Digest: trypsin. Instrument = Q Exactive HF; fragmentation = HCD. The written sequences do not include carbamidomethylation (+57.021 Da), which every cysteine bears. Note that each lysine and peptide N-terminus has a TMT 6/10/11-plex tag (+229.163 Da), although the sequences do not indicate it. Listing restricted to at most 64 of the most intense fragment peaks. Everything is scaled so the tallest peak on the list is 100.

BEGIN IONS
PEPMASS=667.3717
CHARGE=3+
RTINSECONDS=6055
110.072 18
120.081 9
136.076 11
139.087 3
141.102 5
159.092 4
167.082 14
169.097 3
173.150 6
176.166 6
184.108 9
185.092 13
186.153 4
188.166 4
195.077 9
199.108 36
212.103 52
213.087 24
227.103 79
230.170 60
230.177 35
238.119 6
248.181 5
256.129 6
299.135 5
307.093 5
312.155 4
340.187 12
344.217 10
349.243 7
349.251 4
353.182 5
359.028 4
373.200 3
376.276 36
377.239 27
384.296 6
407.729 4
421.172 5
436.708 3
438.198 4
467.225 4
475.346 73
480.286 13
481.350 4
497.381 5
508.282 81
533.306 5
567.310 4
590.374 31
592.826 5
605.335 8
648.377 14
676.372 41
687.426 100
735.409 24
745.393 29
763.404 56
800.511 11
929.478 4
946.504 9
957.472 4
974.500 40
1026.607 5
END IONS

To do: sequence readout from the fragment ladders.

A neutral mass of 1999.093 Da follows from the precursor at m/z 667.3717 with charge 3+.

From the C-terminus, the y series, with water plus one proton (19.018) as its origin:
y1 376.276: +357.258 = K(+229.16)
y2 475.346: +99.070 = V
y3 590.374: +115.028 = D
y4 687.426: +97.052 = P
y5 800.511: +113.085 = L/I
y7 1026.607: +226.096 = a gap that could be E + P
Last y ion to MH+: 973.49 = residues not identified by this step

b ions: N-terminus first, starting mass one proton (1.007):
b1 377.239: +376.232 = F with the terminal +229.16
b2 508.282: +131.043 = M
b3 605.335: +97.053 = P
b4 676.372: +71.037 = A
b5 763.404: +87.032 = S
b7 974.500: +211.096 = a gap that could be N + P

These singly charged ions give only part of the sequence: FMPAS{211.096}{226.096}LPDVK. Leu and Ile weigh the same, so both are written L.

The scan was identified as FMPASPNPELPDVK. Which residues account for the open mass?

PN weighs 211.096, for the gap of 211.096.
PE weighs 226.095, for the gap of 226.096.
The whole peptide comes to 1999.085 Da, against 1999.093 measured.

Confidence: 0.99
Ions assigned:
687.426 → y4
508.282 → b2
227.103 → int(PE)
475.346 → y2
230.170 → whole tag
763.404 → b5
212.103 → int(PN)
676.372 → b4
974.500 → b7
199.108 → int(PE-28)
376.276 → y1
590.374 → y3
745.393 → b5-18
377.239 → b1
213.087 → int(PD)
735.409 → a5
648.377 → a4
167.082 → int(SP-18)
480.286 → a2
185.092 → int(SP)
340.187 → int(PEL)
800.511 → y5
344.217 → y4^2
946.504 → a7
184.108 → int(PN-28)
120.081 → imm(F)
605.335 → b3
349.243 → a1
256.129 → int(PAS)
238.119 → int(PAS-18)
299.135 → int(SPN)
1026.607 → y7
141.102 → int(PA-28)
353.182 → int(PASP)
957.472 → b7-17
438.198 → int(PNPE)
467.225 → int(PASPN)
312.155 → int(PDV)
169.097 → int(PA)